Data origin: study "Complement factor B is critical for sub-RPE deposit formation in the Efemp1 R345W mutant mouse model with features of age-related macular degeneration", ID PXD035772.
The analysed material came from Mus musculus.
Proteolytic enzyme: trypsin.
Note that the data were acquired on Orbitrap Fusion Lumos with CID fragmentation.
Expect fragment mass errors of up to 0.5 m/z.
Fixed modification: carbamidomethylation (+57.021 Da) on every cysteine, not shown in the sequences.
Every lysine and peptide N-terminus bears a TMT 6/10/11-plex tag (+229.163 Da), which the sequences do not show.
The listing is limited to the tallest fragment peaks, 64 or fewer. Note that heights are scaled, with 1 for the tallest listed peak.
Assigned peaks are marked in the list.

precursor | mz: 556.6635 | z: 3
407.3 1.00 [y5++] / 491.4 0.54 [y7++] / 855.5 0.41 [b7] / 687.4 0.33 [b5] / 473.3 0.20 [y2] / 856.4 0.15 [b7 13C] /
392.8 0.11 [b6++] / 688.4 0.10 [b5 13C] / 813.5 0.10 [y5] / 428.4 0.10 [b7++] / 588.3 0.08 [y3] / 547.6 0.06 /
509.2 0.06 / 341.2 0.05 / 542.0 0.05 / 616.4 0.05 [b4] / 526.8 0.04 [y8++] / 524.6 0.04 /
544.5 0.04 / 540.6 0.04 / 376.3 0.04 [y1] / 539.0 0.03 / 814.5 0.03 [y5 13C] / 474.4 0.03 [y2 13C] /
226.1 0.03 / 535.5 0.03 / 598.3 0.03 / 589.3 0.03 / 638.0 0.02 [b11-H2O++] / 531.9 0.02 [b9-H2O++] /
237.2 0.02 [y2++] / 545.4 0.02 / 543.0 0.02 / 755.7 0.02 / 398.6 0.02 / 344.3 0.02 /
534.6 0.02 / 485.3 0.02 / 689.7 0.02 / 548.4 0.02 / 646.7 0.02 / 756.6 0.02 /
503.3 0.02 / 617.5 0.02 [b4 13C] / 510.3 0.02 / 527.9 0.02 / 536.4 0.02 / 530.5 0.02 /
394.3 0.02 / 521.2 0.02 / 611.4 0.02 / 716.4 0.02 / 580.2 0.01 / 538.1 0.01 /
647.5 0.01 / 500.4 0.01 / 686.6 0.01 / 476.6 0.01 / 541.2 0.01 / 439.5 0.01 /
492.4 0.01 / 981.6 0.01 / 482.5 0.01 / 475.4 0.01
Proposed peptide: SSVLAPAPQDPK
ID confidence: very strong
Formula: C69[13C]8H128N16[15N]2O22 | Mass error: +1.6 ppm | Matched intensity: 77% | Cleavages seen: 7 of 11 | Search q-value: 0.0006 | From protein: ATP-binding cassette sub-family A member 7 (Abca7, Q91V24) | Species: Mus musculus